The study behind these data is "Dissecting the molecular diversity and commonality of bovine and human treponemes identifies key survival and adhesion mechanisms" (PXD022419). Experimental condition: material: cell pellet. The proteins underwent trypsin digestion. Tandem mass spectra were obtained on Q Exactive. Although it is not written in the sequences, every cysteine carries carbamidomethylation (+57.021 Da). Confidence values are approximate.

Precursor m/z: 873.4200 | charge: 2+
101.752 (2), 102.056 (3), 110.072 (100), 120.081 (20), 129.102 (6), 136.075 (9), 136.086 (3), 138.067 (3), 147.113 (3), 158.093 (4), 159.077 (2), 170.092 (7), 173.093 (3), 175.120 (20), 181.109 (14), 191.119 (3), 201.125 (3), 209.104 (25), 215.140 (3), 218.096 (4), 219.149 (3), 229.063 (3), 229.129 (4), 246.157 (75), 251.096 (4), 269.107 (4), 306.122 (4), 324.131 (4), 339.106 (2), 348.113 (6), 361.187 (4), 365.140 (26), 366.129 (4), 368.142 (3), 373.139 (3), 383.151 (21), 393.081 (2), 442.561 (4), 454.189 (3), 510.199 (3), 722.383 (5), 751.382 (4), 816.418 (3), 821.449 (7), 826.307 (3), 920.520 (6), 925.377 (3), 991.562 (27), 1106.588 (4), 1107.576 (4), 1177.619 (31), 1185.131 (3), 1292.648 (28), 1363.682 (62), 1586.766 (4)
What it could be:
#1 NMHADADAVVTLFDAR: high
PTMs: none
Theoretical neutral mass: 1744.8203 Da
Cleavages seen: 11 of 15
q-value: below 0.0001
Protein match: Serine--tRNA ligase (serS, A0A0B7GRK3)
Precursor neutral mass: 1744.825 Da
Fragment ions:
101.752 2 ?
102.056 3 ?
110.072 100 immonium H
120.081 20 immonium F
129.102 6 ?
136.075 9 ?
136.086 3 ?
138.067 3 ?
147.113 3 ?
158.093 4 y1-17
159.077 2 ?
170.092 7 ?
173.093 3 ?
175.120 20 y1
181.109 14 internal HA-28
191.119 3 ?
201.125 3 internal VT
209.104 25 internal HA
215.140 3 internal TL
218.096 4 a2
219.149 3 ?
229.063 3 b2-17
229.129 4 y2-17
246.157 75 y2
251.096 4 ?
269.107 4 internal MH
306.122 4 ?
324.131 4 internal HAD
339.106 2 ?
348.113 6 ?
361.187 4 y3
365.140 26 b3-18
366.129 4 b3-17
368.142 3 ?
373.139 3 ?
383.151 21 b3
393.081 2 ?
442.561 4 ?
454.189 3 b4
510.199 3 ?
722.383 5 y6
751.382 4 ?
816.418 3 ?
821.449 7 y7
826.307 3 b8
920.520 6 y8
925.377 3 b9
991.562 27 y9
1106.588 4 y10
1107.576 4 ?
1177.619 31 y11
1185.131 3 ?
1292.648 28 y12
1363.682 62 y13
1586.766 4 ?